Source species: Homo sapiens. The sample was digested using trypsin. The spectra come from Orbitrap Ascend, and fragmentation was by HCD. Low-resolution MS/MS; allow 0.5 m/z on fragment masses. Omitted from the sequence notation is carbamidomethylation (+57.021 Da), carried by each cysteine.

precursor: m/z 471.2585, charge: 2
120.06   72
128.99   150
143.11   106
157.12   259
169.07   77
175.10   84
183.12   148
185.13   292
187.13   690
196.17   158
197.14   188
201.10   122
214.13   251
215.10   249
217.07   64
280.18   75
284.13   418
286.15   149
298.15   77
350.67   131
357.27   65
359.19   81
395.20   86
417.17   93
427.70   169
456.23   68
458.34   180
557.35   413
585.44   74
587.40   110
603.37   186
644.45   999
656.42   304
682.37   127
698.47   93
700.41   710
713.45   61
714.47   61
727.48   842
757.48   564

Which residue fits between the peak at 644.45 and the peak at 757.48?
Observed 113.03, residue mass 113.08, matched to leucine or isoleucine (L/I).

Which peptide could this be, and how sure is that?
DVAVMQLR(+10.01) (confidence 0.99)

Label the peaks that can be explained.
644.45 -> b6+; 727.48 -> y6+; 187.13 -> a2+; 757.48 -> b7+; 557.35 -> y4+; 656.42 -> y5+; 185.13 -> y1+; 215.10 -> b2+; 197.14 -> b2-H2O+; 286.15 -> b3+; 298.15 -> y2+; 280.18 -> y2-H2O+; 357.27 -> a4+

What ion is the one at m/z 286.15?
The peak at m/z 286.15 comes from b3+, that is, the first 3 residues (DVA), charge 1+.

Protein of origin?
Coatomer subunit alpha (COPA, P53621), residues 351 to 358.

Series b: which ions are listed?
b2, b3, b6 and b7.

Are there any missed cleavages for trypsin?
No.